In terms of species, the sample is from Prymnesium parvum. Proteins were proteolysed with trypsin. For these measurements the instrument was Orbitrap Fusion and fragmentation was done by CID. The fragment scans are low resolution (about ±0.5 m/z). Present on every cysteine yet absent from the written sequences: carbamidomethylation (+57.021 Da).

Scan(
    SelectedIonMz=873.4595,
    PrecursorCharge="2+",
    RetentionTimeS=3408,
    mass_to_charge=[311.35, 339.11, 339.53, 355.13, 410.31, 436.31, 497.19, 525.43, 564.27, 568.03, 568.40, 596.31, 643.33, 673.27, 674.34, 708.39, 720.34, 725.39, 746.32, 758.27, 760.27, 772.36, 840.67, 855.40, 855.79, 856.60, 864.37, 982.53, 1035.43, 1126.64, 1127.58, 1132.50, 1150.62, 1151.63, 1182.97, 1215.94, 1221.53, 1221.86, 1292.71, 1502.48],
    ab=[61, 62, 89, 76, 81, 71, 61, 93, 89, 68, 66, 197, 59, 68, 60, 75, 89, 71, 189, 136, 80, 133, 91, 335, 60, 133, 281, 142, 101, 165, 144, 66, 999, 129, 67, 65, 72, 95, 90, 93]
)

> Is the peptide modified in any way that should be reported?
Yes, list cyclisation to pyroglutamate on the N-terminus.

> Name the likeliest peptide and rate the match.
[Gln->pyro-Glu]-QKVDAAPAPIVYHEPK 99%

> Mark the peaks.
311.35 a_3; 339.11 b_3; 355.13 y_3-H2O; 436.31 b_4-H2O; 497.19 a_5; 525.43 b_5; 568.40 a_6; 596.31 b_6; 673.27 y_5; 746.32 b_8-H2O; 772.36 y_6; 864.37 precursor-H2O++; 982.53 y_8; 1132.50 y_10-H2O; 1150.62 y_10; 1151.63 y_10 M+1; 1221.86 y_11; 1292.71 y_12

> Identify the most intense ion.
That's y_10 at m/z 1150.62, in other words the last 10 residues (PAPIVYHEPK), charge 1+.

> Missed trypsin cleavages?
1 found, after K2.